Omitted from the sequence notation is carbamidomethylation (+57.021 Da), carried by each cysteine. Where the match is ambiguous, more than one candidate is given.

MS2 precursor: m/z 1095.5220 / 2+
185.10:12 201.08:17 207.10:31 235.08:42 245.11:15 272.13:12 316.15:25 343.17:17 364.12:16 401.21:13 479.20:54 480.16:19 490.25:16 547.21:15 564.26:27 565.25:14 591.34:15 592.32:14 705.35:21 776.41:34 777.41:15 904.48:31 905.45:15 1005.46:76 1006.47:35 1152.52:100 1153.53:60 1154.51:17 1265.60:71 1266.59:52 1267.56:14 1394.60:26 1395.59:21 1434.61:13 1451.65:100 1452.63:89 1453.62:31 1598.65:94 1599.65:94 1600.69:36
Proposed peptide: YAEDIFGELFTQANTFASR(+10)
Certainty: very high, 99%
Mods: a heavy SILAC label on R19; Molecular formula: C93[13C]6H142N20[15N]4O32; Error: -0.5 ppm; Cleavages seen: 17 of 18
Fragment matches:
185.10 12 y1
201.08 17 n/a
207.10 31 a2
235.08 42 b2
245.11 15 n/a
272.13 12 y2
316.15 25 n/a
343.17 17 y3
364.12 16 b3
401.21 13 n/a
479.20 54 b4
480.16 19 b4+i
490.25 16 y4
547.21 15 n/a
564.26 27 a5
565.25 14 n/a
591.34 15 y5
592.32 14 n/a
705.35 21 y6
776.41 34 y7
777.41 15 y7+i
904.48 31 y8
905.45 15 y8+i
1005.46 76 y9
1006.47 35 y9+i
1152.52 100 y10
1153.53 60 y10+i
1154.51 17 n/a
1265.60 71 y11
1266.59 52 y11+i
1267.56 14 n/a
1394.60 26 y12
1395.59 21 y12+i
1434.61 13 y13-17
1451.65 100 y13
1452.63 89 y13+i
1453.62 31 n/a
1598.65 94 y14
1599.65 94 n/a
1600.69 36 n/a

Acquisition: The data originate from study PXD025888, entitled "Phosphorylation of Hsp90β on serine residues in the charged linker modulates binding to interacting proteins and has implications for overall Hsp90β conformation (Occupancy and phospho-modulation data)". Derived from Homo sapiens. Instrument: Orbitrap Fusion. MS2 resolution: low (0.5 m/z tolerance).